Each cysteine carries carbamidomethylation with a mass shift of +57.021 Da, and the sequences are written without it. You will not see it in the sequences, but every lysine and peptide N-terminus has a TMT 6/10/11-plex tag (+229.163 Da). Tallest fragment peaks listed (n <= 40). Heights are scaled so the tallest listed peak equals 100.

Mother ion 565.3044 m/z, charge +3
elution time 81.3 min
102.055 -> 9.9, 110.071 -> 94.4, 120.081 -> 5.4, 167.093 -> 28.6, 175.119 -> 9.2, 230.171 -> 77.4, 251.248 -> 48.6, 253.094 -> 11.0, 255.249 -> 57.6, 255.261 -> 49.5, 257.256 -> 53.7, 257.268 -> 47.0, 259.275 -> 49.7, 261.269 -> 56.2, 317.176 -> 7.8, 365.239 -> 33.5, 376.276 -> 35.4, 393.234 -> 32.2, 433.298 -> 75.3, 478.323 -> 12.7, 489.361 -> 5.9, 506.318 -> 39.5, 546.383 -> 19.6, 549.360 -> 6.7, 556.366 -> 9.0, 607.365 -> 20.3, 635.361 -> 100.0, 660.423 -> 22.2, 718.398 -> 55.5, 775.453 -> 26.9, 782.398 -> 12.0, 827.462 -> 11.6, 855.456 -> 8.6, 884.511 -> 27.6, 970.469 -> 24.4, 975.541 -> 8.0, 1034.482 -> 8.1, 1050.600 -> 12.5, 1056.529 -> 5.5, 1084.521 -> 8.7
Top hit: YLEM[+15.9949]HDNIGK
Chance of being right: 99%
Theoretical neutral mass: 1692.8911 Da
Cleavages seen: 9 of 9
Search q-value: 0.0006
Order not shown by the fragments: none
Identified fragments: 102.055 = imm. E, 110.071 = imm. H, 230.171 = intact tag, 253.094 = internal-HD, 365.239 = a1+, 376.276 = y1+, 393.234 = b1+, 433.298 = y2+, 478.323 = a2+, 506.318 = b2+, 546.383 = y3+, 607.365 = a3+, 635.361 = b3+, 660.423 = y4+, 718.398 = b4-CH4SO+, 775.453 = y5+, 782.398 = b4+, 855.456 = b5-CH4SO+, 1034.482 = b6+, 1084.521 = b7-CH4SO+

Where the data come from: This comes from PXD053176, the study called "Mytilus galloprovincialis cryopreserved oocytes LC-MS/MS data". Biological source: Mytilus galloprovincialis. Digestion: trypsin. Acquisition was done on LTQ Orbitrap Elite.